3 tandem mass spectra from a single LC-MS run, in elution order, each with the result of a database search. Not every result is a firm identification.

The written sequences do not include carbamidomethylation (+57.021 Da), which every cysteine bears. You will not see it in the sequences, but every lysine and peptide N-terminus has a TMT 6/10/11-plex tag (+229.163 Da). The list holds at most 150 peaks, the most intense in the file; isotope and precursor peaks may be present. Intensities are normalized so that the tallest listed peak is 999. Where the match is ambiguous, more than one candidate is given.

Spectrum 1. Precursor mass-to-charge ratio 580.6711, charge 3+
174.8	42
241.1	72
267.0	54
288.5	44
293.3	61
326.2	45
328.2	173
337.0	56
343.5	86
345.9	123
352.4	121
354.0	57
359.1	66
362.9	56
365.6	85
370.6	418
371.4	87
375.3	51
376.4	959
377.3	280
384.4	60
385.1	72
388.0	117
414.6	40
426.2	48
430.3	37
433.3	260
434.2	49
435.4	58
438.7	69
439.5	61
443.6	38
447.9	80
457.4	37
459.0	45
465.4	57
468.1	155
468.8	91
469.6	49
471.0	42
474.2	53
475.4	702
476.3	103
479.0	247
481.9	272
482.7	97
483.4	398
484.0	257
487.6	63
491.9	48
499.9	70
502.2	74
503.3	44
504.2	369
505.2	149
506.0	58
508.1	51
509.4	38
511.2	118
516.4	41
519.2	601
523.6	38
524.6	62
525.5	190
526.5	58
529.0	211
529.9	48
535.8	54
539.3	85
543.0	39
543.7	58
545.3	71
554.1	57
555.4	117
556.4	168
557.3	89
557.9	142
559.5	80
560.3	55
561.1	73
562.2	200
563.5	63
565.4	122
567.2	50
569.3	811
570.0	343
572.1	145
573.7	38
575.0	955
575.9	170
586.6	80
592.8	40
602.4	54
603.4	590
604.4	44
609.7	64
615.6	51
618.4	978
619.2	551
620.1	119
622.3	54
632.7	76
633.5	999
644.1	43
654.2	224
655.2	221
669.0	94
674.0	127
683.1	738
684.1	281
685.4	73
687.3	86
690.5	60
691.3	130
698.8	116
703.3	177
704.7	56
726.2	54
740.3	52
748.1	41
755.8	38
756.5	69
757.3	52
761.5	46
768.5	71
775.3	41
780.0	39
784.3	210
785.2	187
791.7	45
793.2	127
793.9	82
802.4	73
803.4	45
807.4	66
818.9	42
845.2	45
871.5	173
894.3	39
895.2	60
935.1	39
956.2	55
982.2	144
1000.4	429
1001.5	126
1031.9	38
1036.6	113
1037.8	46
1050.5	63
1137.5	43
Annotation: 376.4: y1 +K, 475.4: y2 +V, 603.4: y3 +Q, 370.6: y4(2+) +H, 479.0: y6(2+) +SE, 698.8: y10(2+), 556.4: b3 +NVL, 784.3: b5 +VE, 871.5: b6 +S, 1000.4: b7 +E, 1137.5: b8 +H, 569.3: b8(2+), 633.5: b9(2+) +Q, 683.1: b10(2+) +V, 539.3: b3-NH3, 674.0: b10-H2O(2+), 575.0: p-H2O(3+), 377.3: y1 M+1, 476.3: y2 M+1, 604.4: y3 M+1, 1001.5: b7 M+1
Leading candidate: NVLVESEHQVK [highly likely, 90%]
Molecular formula: C71[13C]8H132N18[15N]2O23 | Mass error: -3.9 ppm | From protein: Tyrosine-protein kinase JAK1 (JAK1, P23458) | Order taken from the database: V2-L3, V4-E5

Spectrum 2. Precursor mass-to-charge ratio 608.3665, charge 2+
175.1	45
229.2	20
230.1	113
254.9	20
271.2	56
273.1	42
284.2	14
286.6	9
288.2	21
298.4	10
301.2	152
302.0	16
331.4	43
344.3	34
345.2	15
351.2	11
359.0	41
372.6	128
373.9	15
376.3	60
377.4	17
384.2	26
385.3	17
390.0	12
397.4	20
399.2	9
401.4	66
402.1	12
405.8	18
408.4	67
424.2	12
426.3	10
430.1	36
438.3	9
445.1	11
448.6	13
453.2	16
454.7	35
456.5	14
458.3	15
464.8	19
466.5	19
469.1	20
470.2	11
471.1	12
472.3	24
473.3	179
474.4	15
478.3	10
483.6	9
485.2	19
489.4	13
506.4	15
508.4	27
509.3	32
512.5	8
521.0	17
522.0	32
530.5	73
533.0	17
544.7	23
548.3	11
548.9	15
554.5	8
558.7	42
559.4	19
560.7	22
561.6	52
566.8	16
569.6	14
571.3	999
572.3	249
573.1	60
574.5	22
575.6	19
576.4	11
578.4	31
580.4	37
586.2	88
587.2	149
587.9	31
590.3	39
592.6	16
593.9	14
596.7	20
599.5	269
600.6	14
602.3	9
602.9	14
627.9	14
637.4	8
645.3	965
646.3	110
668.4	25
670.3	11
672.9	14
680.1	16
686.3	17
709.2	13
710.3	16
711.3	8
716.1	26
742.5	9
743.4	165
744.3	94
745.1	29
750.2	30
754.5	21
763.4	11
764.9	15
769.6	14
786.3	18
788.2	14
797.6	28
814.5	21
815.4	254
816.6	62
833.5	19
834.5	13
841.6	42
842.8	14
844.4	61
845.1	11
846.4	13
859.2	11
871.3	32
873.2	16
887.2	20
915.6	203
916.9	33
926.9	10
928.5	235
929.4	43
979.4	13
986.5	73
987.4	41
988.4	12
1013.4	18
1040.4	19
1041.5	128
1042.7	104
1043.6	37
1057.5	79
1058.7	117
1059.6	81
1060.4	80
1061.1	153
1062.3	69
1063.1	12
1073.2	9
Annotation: 175.1: y1 +R, 288.2: y2 +L, 571.3: y5 +IVA, 743.4: y7 +AT, 814.5: y8 +A, 473.3: b3 +GDA, 645.3: b5 +AT, 928.5: b8 +IVA, 1041.5: b9 +L, 271.2: y2-NH3, 384.2: b2-H2O, 599.5: p-H2O(2+), 474.4: b3 M+1, 572.3: y5 M+1, 646.3: b5 M+1, 744.3: y7 M+1, 1042.7: b9 M+1
Leading candidate: GDAATIVALR [more likely than not, 75%]; else something else [less likely, 25%]

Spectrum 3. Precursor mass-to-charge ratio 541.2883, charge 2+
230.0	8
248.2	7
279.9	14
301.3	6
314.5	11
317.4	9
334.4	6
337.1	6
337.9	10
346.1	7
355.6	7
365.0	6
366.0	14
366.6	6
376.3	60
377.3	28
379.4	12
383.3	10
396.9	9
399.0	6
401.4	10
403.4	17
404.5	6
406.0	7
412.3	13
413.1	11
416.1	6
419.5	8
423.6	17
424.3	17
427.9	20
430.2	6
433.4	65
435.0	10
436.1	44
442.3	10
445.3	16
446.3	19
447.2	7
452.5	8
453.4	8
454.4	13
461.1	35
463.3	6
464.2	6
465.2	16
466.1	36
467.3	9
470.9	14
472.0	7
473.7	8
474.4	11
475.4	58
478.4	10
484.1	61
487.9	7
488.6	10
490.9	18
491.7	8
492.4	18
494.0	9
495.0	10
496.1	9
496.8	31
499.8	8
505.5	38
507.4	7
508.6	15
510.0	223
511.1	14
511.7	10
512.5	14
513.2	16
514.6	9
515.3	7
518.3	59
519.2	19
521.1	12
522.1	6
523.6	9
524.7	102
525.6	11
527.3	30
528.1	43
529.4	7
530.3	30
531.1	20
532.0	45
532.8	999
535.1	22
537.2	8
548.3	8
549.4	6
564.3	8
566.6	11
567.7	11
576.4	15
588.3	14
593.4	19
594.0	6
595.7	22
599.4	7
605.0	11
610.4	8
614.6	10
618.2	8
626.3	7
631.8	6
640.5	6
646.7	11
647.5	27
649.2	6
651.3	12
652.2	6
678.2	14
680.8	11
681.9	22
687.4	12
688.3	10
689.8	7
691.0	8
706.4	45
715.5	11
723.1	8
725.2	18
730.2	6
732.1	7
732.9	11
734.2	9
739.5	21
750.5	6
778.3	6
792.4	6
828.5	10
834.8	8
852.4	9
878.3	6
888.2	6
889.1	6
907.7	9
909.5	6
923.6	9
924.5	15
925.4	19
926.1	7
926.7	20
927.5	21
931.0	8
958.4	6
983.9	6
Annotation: no ion series assigned
Leading candidate: none found

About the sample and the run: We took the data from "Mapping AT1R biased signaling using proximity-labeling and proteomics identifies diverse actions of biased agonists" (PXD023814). The origin of the sample is Homo sapiens. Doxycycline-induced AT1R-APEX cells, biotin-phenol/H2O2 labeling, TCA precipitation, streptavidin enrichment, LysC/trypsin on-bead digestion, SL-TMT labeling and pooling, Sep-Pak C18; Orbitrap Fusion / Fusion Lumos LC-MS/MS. Conditions of this sample: material: cells (streptavidin-enriched proximity-labeled proteins); genotype: doxycycline-inducible AT1R-APEX overexpression; extract: biotin-streptavidin enrichment; method: TMT multiplexed labeling, Orbitrap. Peptides were generated by digestion with trypsin. Fragmentation method: CID. Fragment m/z values are accurate only to about 0.5.